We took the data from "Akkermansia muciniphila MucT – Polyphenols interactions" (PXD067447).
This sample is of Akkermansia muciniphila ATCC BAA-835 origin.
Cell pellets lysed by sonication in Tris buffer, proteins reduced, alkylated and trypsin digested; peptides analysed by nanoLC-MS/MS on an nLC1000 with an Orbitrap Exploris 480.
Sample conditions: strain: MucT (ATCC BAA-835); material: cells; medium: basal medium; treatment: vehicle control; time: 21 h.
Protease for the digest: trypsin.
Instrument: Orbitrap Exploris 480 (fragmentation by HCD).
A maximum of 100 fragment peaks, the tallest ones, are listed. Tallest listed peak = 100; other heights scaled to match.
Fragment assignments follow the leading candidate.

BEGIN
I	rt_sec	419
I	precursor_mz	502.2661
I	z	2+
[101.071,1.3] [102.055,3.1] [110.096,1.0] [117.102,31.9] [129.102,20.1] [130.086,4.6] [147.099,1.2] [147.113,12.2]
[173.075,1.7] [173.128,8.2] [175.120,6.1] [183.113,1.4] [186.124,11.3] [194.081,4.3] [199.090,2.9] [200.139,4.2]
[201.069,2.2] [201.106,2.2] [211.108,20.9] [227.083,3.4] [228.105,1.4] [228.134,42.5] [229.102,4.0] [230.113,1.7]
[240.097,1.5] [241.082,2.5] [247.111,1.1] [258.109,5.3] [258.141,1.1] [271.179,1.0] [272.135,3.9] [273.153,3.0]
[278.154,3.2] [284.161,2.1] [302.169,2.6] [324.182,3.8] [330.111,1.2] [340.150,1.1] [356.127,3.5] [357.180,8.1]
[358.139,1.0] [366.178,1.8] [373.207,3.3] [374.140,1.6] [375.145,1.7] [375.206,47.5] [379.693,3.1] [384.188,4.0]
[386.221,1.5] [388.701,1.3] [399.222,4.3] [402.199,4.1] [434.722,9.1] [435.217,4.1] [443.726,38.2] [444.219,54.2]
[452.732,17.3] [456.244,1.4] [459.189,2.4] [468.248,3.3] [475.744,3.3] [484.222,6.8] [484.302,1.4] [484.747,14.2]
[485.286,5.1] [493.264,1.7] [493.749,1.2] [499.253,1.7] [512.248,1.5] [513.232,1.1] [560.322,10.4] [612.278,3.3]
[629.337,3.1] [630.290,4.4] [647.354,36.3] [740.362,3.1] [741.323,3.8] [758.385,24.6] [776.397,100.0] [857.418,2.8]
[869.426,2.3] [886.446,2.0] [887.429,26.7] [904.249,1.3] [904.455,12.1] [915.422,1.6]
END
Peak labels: y1 at 147.113; y2 at 278.154; y3 at 375.206; y5 at 560.322; y6 at 647.354; y6^2 at 324.182; y7 at 776.397; y7^2 at 388.701; y8 at 904.455; y8^2 at 452.732; b2 at 228.134; b3 at 357.180; b8 at 857.418; y1-H2O at 129.102; y1-NH3 at 130.086; y7-H2O at 758.385; y7-H2O^2 at 379.693; y8-H2O at 886.446; y8-NH3 at 887.429; y8-H2O^2 at 443.726; y8-NH3^2 at 444.219; b2-NH3 at 211.108; b3-NH3 at 340.150; a2 at 200.139; p-H2O^2 at 493.264; p-NH3^2 at 493.749; internal-GK at 186.124; internal-PM-CO at 201.106; internal-PM at 229.102; internal-QE-CO at 230.113; internal-QE-H2O at 240.097; internal-QE at 258.109; internal-SGK at 273.153; internal-ESGK at 402.199; immonium Q at 101.071; immonium E at 102.055
Sequence: VQESGKPMK, 0.99
Calculated monoisotopic mass: 1002.5168 Da
Mass error: +0.8 ppm
Neutral mass: 1002.518 Da